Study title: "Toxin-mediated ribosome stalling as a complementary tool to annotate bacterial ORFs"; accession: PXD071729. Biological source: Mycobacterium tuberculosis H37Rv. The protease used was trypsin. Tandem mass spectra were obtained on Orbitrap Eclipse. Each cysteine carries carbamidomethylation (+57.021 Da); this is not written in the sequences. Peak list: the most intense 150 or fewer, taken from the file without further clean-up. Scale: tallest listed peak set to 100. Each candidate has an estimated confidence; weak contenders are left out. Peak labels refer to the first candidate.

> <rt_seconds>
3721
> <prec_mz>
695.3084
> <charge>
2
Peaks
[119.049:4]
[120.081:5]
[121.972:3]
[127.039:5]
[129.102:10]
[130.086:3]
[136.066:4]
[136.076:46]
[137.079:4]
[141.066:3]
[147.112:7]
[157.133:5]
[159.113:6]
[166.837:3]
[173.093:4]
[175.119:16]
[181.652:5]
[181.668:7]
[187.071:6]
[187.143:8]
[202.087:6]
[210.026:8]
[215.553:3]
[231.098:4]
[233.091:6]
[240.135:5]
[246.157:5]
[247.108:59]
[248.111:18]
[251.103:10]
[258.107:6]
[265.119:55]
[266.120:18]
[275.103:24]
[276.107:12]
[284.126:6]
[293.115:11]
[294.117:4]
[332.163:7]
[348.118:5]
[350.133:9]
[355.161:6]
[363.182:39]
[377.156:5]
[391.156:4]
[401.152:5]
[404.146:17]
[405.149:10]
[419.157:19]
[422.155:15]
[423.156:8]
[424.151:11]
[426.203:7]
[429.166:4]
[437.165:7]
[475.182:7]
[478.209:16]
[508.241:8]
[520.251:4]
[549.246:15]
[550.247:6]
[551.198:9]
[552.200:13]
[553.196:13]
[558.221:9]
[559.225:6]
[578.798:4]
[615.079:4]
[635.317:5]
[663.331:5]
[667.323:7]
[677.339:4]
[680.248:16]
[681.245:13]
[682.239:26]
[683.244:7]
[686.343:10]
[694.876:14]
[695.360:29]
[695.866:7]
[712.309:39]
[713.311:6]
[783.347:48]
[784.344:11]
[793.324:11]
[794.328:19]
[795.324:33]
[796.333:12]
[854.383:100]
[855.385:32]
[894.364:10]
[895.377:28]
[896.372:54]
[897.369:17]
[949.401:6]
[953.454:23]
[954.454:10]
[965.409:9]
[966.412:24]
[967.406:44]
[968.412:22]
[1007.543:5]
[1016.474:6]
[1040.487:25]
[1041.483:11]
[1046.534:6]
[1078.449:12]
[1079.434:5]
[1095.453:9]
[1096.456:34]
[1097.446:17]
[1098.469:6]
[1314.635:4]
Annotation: y(1) 175.119, y(3) 363.182, y(4) 478.209, y(5) 549.246, y(6) 712.309, y(7) 783.347, y(8) 854.383, y(9) 953.454, y(10) 1040.487, b(2) 187.071, b(3) 350.133, b(4) 437.165, b(4)-H2O 419.157, imm. Y 136.076, imm. Y iso1 137.079, y(5) iso1 550.247, y(6) iso1 713.311, y(7) iso1 784.344, y(8) iso1 855.385, y(9) iso1 954.454, y(10) iso1 1041.483
First choice: ADYSVAAYAN[+0.9840]GMR, secure, 99%
Elemental formula: C59H88N16O21S | Monoisotopic mass: 1388.6031 Da | Share of listed intensity explained: 32% | Bond coverage: 10 of 12 | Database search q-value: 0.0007 | From protein: Uncharacterized protein Rv2715 (Rv2715, P9WNH3) | Protein positions: 82-94 | Observed mass: 1388.602 Da